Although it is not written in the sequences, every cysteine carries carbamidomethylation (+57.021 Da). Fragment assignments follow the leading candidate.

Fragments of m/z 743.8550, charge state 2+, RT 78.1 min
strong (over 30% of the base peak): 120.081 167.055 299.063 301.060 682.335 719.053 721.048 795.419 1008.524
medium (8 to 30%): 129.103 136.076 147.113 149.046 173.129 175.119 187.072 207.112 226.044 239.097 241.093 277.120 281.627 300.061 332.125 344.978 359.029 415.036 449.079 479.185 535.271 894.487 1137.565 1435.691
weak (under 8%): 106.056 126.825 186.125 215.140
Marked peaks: 175.119 (y1 +R), 535.271 (y4 +SIC), 682.335 (y5 +F), 795.419 (y6 +I), 894.487 (y7 +V), 1008.524 (y8 +N), 1137.565 (y9 +E), 479.185 (b4), 332.125 (b3-H2O), 120.081 (immonium F)
Ranked matches:
* DSFENVIFSICR [99%]
Modifications: only the fixed ones | Molecular formula: C65H99N17O21S | Theoretical neutral mass: 1485.6922 Da | Precursor mass error: +2.2 ppm | Explained intensity: 38% | Cleavages seen: 7 of 11 | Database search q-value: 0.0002 | From protein: DUF218 domain-containing protein (CAALFM_C105100WA, A0A1D8PDG2) | Location: 109-120 | Residues whose order the peaks leave open: D1-F3, S9-C11

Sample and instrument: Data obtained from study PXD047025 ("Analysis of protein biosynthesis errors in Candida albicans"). Sample organism: Candida albicans. The protease used was trypsin. The peptides were measured on Q Exactive.